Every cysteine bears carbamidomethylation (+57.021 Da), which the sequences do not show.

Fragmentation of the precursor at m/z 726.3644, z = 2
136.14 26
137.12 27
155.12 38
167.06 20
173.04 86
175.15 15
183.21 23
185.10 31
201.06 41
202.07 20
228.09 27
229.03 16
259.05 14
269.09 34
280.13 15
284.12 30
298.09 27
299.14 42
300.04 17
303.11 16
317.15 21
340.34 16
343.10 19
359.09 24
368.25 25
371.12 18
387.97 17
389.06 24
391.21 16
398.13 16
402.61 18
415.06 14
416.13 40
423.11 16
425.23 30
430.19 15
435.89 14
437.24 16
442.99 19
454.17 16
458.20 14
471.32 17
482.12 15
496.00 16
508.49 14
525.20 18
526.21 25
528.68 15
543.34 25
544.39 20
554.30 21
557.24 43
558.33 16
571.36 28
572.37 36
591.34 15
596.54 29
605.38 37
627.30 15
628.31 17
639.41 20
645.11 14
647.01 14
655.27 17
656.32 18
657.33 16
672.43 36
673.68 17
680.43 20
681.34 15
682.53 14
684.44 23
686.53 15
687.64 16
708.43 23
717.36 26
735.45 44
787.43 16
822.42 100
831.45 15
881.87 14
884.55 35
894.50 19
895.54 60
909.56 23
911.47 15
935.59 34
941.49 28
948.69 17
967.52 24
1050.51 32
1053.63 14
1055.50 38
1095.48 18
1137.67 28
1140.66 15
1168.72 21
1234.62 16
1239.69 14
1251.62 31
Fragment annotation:
- Imm-Y, 136.14
- y1-18, 137.12
- y1, 155.12
- a2, 173.04
- b2-18, 183.21
- b2, 201.06
- y3, 269.09
- b3-17, 298.09
- y4, 368.25
- y5, 425.23
- y6-18, 554.30
- y6, 572.37
- y7, 735.45
- y8, 822.42
- y9, 935.59
- y10, 1050.51
- y11, 1137.67
- y12-17, 1234.62
- y12, 1251.62
Rank 1: SLNSDISYFGVGGK(+8)
Certainty: 0.99
PTMs: a heavy SILAC label on K14
Calculated mass: 1450.7184 Da
Error: -2.8 ppm
Explained intensity: 29%
Protein match: Structural maintenance of chromosomes flexible hinge domain-containing protein 1 (SMCHD1, A6NHR9)
Residues: 227-240
Residues whose order the peaks leave open: S1-L2

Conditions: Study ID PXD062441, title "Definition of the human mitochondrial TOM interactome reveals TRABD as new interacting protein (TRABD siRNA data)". Sample species: Homo sapiens. Sample details: strain: HEK293 Flp-In T-REx; material: whole cell lysate; medium: SILAC DMEM high glucose with 10% dialyzed FBS; time: 72 h after siRNA transfection; silac mix: TRABD siRNA versus non-targeting siRNA. Proteins were digested with trypsin. Instrument: Orbitrap Ascend (fragmentation by HCD). Fragment masses are of low resolution, good to about 0.5 m/z.